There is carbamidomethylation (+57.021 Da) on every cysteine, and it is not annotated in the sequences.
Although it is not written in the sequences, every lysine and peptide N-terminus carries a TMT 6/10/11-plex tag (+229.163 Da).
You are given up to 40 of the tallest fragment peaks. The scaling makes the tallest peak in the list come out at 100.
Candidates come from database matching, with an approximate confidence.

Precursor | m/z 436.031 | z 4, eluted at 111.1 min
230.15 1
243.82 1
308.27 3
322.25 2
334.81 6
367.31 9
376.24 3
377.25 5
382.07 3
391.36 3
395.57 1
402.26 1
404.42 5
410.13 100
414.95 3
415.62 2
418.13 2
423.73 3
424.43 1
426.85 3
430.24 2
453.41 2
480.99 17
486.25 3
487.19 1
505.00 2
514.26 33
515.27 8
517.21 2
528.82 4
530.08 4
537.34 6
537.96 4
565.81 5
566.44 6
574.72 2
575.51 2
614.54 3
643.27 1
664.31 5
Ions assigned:
mz,ion
410.13,y7+++
514.26,b2
480.99,y4++
367.31,y2++
515.27,b2 iso1
334.81,b4++
537.34,y5++
565.81,y6++
377.25,b1
391.36,b5++
486.25,a2
614.54,y7++
376.24,y1
Best hit: FHPGINLKK - 0.99
PTMs: only the fixed ones
Protein match: Dimethylglycine dehydrogenase, mitochondrial (Dmgdh, Q63342)
Location: 92-100
Species: Rattus norvegicus
Order not shown by the fragments: N6-L7

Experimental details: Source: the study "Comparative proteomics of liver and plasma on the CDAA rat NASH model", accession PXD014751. Derived from Rattus norvegicus. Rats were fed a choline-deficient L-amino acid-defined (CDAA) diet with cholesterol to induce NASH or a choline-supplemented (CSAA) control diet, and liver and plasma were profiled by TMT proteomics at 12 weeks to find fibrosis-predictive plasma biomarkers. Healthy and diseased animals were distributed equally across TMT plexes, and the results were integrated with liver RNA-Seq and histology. Conditions of this sample: strain: Han Wistar (RjHan:WI); time: 12 weeks on diet; diet: CDAA and CSAA animals mixed in one TMT plex. Digest: trypsin. Recorded with CID fragmentation (instrument: Orbitrap Fusion Lumos). Expect fragment mass errors of up to 0.5 m/z.